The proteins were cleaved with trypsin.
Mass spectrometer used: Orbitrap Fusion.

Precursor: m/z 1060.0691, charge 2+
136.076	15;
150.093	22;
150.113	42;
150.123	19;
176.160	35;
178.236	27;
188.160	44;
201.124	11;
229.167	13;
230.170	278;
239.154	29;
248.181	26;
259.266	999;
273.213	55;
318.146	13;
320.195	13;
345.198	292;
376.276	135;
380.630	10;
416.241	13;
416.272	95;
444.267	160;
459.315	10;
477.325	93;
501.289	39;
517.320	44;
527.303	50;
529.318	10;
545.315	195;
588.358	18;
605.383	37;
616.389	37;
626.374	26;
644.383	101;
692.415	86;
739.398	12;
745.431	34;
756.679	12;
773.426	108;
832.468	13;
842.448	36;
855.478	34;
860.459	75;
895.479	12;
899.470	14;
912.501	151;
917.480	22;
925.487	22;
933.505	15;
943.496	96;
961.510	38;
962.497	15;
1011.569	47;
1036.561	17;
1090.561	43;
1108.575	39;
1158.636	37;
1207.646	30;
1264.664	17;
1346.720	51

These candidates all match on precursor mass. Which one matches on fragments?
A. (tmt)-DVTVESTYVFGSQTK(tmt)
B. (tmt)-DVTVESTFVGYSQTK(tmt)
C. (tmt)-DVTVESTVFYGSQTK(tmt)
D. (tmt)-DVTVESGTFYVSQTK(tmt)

B. Matching the b and y ions to the spectrum gives 13 for A, 19 for B, 15 for C and 12 for D.

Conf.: 0.99
Peak assignments: 376.28 (y1) | 477.33 (y2) | 605.38 (y3) | 692.42 (y4) | 855.48 (y5) | 912.50 (y6) | 1011.57 (y7) | 1158.64 (y8) | 1346.72 (y10) | 345.20 (b1) | 444.27 (b2) | 545.32 (b3) | 644.38 (b4) | 773.43 (b5) | 860.46 (b6) | 961.51 (b7) | 1108.58 (b8) | 1207.65 (b9) | 1264.66 (b10) | 459.32 (y2-H2O) | 588.36 (y3-NH3) | 895.48 (y6-NH3) | 527.30 (b3-H2O) | 626.37 (b4-H2O) | 842.45 (b6-H2O) | 943.50 (b7-H2O) | 1090.56 (b8-H2O) | 416.27 (a2) | 517.32 (a3) | 616.39 (a4) | 745.43 (a5) | 832.47 (a6) | 933.51 (a7) | 201.12 (int VT) | 136.08 (imm(Y)) | 230.17 (tag ion)